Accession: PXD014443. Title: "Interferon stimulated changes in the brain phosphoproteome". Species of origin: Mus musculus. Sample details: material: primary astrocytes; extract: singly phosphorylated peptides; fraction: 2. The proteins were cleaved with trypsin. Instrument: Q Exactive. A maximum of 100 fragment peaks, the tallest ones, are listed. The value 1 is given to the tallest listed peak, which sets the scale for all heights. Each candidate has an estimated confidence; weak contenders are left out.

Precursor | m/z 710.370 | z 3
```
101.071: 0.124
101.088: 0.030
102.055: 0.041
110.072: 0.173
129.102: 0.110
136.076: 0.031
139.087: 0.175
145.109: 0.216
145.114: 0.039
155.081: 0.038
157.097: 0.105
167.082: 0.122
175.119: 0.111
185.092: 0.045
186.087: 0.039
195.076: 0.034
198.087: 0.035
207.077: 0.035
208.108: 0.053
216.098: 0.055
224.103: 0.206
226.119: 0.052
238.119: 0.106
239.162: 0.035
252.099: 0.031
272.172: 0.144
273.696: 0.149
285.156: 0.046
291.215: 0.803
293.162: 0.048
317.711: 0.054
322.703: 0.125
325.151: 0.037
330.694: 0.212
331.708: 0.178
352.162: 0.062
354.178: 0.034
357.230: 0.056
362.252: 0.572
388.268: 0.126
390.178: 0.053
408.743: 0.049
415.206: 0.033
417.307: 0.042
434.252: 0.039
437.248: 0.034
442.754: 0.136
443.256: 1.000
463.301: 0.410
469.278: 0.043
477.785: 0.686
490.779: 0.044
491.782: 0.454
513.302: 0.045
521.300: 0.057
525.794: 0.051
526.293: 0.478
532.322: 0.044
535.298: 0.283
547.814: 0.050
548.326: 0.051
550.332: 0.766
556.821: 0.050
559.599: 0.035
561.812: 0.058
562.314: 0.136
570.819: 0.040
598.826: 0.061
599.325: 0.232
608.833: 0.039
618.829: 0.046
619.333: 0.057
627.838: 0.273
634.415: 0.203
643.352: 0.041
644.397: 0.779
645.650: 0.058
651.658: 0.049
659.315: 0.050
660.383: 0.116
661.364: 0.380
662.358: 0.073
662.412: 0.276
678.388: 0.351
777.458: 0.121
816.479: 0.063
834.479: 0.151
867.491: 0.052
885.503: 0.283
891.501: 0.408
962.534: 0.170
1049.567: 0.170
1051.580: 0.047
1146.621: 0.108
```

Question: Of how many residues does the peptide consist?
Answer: The peptide is 18 residues long.

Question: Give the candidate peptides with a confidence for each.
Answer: (itraq4)-K(itraq4)TGSPGS(ph)PSAGGVQSTAK(itraq4), probability 0.99

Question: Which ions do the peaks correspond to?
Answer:
443.256  b7-H3PO4^2
291.215  y1
644.397  b4-H2O
550.332  y4
362.252  y2
491.782  b8-H3PO4^2
463.301  y3
891.501  y8
661.364  y5-NH3
678.388  y5
885.503  b7-H3PO4
535.298  b9-H3PO4^2
662.412  b4
627.838  b12-H3PO4^2
599.325  b11-H3PO4^2
145.109  intact tag
330.694  y5-H2O^2
634.415  a4
331.708  b4^2
962.534  y9
1049.567  y10
834.479  y7
322.703  b4-H2O^2
101.071  Imm-Q
167.082  internal-SP-H2O
777.458  y6
660.383  y5-H2O
129.102  internal-GV-CO
1146.621  y11
157.097  internal-GV
816.479  b6
216.098  internal-QS
408.743  b6^2
285.156  internal-GVQ
185.092  internal-SP
532.322  y4-H2O
417.307  b1
570.819  b10-H3PO4^2
186.087  internal-AGG
155.081  internal-PG
198.087  internal-QS-H2O
437.248  y8-H2O^2

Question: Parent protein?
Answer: Cytoplasmic dynein 1 light intermediate chain 2 (Dync1li2, Q6PDL0), residues 440 to 457.